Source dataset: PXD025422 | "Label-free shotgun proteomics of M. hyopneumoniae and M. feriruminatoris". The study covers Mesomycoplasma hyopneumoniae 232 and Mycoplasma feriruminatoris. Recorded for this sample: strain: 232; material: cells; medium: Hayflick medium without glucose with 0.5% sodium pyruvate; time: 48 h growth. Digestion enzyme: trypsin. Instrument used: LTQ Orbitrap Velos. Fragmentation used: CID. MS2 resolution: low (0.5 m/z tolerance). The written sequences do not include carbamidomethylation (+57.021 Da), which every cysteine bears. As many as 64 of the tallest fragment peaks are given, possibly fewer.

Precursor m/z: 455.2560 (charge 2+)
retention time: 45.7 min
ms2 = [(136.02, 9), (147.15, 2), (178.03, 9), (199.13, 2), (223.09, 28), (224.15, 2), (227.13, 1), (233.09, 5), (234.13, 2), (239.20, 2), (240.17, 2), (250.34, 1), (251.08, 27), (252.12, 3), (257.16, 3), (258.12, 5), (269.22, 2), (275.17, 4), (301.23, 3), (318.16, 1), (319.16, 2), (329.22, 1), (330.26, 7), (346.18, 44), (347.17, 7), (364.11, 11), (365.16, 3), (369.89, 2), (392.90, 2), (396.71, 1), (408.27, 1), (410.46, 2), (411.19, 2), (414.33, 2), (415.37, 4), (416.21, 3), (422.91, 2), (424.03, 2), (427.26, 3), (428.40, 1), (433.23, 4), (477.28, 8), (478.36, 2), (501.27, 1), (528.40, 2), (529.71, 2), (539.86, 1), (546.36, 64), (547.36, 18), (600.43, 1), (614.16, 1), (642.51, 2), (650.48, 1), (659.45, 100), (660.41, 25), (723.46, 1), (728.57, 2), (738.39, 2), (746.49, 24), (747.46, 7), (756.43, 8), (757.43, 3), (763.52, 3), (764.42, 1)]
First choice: YSLISAQK (99%)
Modified residues: none
Elemental formula: C41H68N10O13
Calculated monoisotopic mass: 908.4967 Da
Precursor error: +0.8 ppm
Matched intensity: 80%
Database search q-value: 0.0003
Ion assignments: a(2)+ at 223.09, b(2)-H2O+ at 233.09, b(2)+ at 251.08, y(2)-H2O+ at 257.16, y(2)-NH3+ at 258.12, y(2)+ at 275.17, y(6)++ at 330.26, y(3)+ at 346.18, b(3)+ at 364.11, b(3)+ iso1 at 365.16, y(4)-H2O+ at 415.37, y(4)+ at 433.23, b(4)+ at 477.28, b(4)+ iso1 at 478.36, y(5)+ at 546.36, y(5)+ iso1 at 547.36, y(6)+ at 659.45, y(6)+ iso1 at 660.41, y(7)+ at 746.49, y(7)+ iso1 at 747.46, b(7)+ at 763.52, b(7)+ iso1 at 764.42